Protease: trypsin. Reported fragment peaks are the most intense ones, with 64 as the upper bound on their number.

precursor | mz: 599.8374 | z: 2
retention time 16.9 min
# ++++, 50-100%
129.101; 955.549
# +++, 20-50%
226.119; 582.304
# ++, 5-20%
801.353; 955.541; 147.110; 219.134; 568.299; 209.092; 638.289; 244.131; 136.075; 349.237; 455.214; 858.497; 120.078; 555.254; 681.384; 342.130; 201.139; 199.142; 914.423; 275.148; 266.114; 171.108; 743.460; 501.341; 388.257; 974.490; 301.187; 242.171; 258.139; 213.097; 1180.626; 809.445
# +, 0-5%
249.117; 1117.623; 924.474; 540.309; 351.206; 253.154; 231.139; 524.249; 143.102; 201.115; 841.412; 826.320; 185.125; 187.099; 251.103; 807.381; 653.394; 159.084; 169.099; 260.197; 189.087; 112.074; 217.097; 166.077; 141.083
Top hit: DKPDEILLQK
Probability: 98%
PTMs: none
Elemental formula: C53H91N13O18
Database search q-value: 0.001
Order not shown by the fragments: D1-K2, D4-I6, L8-K10
Peak annotations:
- y(3), 388.257
- y(4), 501.341
- y(7), 858.497
- y(8), 955.549
- b(2), 244.131
- y(1)-H2O, 129.101
- b(2)-H2O, 226.119
- internal-PDE, 342.130
- internal-PDEI, 455.214
- internal-PDEIL, 568.299
- internal-PDEILL, 681.384